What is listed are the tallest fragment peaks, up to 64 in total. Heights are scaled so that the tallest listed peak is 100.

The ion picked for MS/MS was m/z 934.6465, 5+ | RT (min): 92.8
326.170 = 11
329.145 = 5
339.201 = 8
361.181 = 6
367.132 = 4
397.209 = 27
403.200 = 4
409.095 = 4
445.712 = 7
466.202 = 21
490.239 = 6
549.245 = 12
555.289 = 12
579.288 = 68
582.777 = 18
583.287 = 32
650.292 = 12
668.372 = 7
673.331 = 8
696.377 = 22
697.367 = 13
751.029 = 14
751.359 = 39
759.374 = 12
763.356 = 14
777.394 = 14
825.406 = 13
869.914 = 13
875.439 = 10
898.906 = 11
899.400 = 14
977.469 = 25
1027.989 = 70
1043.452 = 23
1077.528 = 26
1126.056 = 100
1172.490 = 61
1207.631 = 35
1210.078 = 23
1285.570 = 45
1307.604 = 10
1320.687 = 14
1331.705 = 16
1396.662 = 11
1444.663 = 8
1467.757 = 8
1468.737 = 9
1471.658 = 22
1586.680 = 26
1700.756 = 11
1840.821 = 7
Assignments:
329.145  internal-NDV
367.132  b3
445.712  b8-H2O^2+
466.202  b4
490.239  b9^2+
579.288  b5
582.777  b11^2+
751.029  y18^3+
759.374  b7-H2O
763.356  y11^2+
777.394  b7
869.914  y13^2+
977.469  y15^2+
1027.989  y16^2+
1077.528  y17^2+
1126.056  y18^2+
1210.078  b22^2+
Match: HNDVIPTMAQGVTEYKESFGVDPVTSQNVQYFLDRFYMSR (90%)
Modified residues: none; Formula: C208H310N54O65S2; Calculated monoisotopic mass: 4668.2053 Da; Mass error: -2.0 ppm; Share of listed intensity explained: 44%; Cleavages seen: 12 of 39; Stretches of unproven order: H1-D3, P6-T7, M8-A9, Q10-G11, V12-D22, S26-Q27, N28-V29, Q30-R40

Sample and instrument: This sample is of Mus musculus origin. Sample conditions: material: nuclear extract; extract: GFP-trap immunoprecipitate. Digest: trypsin. Acquisition details: instrument Q Exactive HF-X, fragmentation HCD.